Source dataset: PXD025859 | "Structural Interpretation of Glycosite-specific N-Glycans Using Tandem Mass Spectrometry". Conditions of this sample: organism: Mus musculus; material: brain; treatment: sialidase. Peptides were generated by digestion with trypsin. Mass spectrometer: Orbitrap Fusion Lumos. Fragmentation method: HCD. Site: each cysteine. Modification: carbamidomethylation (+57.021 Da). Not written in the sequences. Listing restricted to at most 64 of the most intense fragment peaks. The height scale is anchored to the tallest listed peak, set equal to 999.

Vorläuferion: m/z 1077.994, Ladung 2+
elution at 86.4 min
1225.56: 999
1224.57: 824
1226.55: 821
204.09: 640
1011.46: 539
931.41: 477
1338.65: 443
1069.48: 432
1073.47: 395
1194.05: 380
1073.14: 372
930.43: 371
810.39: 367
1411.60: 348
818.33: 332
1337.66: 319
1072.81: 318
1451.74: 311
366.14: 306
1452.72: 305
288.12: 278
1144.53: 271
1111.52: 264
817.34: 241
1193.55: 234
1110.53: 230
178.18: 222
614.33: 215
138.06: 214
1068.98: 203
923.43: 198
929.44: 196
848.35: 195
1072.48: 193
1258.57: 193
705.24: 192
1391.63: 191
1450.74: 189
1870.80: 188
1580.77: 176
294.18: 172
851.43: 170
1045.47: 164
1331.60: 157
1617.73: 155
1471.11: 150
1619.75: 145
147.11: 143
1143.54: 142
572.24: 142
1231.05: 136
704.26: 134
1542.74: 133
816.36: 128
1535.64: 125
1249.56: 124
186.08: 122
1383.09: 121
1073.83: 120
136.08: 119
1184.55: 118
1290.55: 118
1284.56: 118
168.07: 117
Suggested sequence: GQ[Deamidated]CDLELIN[Deamidated]VCNENSLFK - 95%
Modified residues: deamidation on Q2 and deamidation on N9
Theoretical neutral mass: 2153.9609 Da
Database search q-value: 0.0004
Explained peaks:
mz,ion
147.11,y1
294.18,y2
704.26,b6
817.34,b7
851.43,y7
930.43,b8
1011.46,y8
1045.47,b9
1068.98,precursor-18(2+)
1069.48,precursor-17(2+)
1110.53,y9
1111.52,y9 M+1
1144.53,b10
1225.56,y10
1338.65,y11
1451.74,y12
1580.77,y13